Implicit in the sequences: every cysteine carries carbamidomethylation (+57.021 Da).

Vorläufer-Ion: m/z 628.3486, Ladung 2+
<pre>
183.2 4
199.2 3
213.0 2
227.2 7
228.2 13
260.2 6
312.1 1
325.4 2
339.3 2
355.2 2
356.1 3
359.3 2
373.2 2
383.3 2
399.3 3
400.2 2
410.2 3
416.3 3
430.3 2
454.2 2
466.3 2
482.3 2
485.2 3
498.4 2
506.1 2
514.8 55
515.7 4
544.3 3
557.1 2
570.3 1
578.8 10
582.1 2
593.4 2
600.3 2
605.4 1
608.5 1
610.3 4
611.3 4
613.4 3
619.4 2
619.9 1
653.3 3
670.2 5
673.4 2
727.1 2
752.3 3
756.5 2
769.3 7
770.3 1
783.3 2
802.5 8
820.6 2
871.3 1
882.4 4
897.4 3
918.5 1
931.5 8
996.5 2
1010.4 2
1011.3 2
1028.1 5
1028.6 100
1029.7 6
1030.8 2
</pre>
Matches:
1. VKPEEENAVLK [very strong, 99%]
Modified residues: none
Calculated mass: 1254.6820 Da
Mass error: +0.5 ppm
Intensity explained: 63%
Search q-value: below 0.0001
From protein: Anaphase-promoting complex subunit 1 (Anapc1, P53995)
Labelled peaks: 228.2 is b2; 260.2 is y2; 430.3 is y4; 514.8 is y9++; 544.3 is y5; 578.8 is y10++; 802.5 is y7; 897.4 is b8; 931.5 is y8; 996.5 is b9; 1010.4 is y9-H2O; 1028.6 is y9; 1029.7 is y9 isotope

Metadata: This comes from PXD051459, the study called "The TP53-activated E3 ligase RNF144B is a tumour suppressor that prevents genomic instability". Sample species: Mus musculus. Sample details: material: oncogene-expressing (E1A, HRas G12V) mouse embryonic fibroblasts; genotype: Rnf144b knockdown (shRNA); medium: DMEM with 10% FBS. Digested with trypsin. MS2 spectra: HCD, acquired on Orbitrap Eclipse. The fragment scans are low resolution (about ±0.5 m/z).